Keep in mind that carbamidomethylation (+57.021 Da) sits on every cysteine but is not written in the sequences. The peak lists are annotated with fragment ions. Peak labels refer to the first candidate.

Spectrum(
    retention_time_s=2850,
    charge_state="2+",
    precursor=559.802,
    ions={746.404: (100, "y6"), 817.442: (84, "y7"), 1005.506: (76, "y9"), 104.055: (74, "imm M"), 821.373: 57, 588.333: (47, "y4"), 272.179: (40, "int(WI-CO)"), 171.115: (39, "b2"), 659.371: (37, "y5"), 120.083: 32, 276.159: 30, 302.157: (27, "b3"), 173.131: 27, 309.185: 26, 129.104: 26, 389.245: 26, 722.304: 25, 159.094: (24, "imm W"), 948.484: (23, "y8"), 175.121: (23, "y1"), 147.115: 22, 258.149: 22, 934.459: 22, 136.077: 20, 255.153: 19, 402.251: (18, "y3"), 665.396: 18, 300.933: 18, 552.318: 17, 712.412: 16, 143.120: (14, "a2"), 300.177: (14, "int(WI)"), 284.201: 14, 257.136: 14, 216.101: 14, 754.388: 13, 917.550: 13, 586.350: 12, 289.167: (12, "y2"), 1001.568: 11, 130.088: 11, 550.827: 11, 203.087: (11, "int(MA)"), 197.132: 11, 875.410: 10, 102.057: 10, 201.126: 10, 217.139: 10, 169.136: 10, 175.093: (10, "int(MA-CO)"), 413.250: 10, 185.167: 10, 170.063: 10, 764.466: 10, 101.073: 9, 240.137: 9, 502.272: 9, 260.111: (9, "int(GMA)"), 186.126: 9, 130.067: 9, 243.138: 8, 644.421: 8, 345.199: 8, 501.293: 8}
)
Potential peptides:
#1 IGMASAWINR	firm, 99%
Molecular formula: C49H79N15O13S | Monoisotopic mass: 1117.5702 Da | Bond coverage: 9 of 9 | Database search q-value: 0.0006 | Measured neutral mass: 1117.589 Da | Order not shown by the fragments: none

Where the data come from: Recorded for this sample: material: bacterial cells; medium: meat simulation medium; time: exponential growth phase. For digestion, trypsin was used. Fragmentation was carried out by HCD, with Q Exactive HF-X as the instrument.